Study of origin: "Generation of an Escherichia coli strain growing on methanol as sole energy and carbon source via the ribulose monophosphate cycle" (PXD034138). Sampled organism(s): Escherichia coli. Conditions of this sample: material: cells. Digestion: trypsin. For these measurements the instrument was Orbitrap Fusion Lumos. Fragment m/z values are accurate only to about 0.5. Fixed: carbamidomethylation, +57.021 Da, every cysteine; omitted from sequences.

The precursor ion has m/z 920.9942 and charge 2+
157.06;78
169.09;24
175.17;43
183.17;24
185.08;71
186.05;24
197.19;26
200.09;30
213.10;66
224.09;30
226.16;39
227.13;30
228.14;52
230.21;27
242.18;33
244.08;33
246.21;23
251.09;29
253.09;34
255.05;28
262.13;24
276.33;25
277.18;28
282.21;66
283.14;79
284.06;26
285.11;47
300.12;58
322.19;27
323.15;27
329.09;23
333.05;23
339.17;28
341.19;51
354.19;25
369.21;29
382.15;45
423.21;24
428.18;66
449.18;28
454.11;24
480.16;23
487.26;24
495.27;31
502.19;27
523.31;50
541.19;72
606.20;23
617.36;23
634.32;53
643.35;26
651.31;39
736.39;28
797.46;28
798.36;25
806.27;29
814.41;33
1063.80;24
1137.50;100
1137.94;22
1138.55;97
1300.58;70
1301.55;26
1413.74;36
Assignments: 157.06 [a2], 185.08 [b2], 277.18 [y2], 300.12 [b3], 428.18 [b4], 487.26 [y4], 523.31 [b5-H2O], 541.19 [b5], 643.35 [y5], 651.31 [y11^2+], 1137.50 [y10], 1300.58 [y11], 1301.55 [y11 M+1], 1413.74 [y12]
Suggested sequence: SPDKIYPGQVLRIPEE
Posterior probability: 99%
Not ruled out: none in contention
PTMs: none
Chemical formula: C83H133N21O26
Explained intensity: 31%
Protein match: Potassium binding protein Kbp (kbp, P0ADE6)
Precursor neutral mass: 1839.974 Da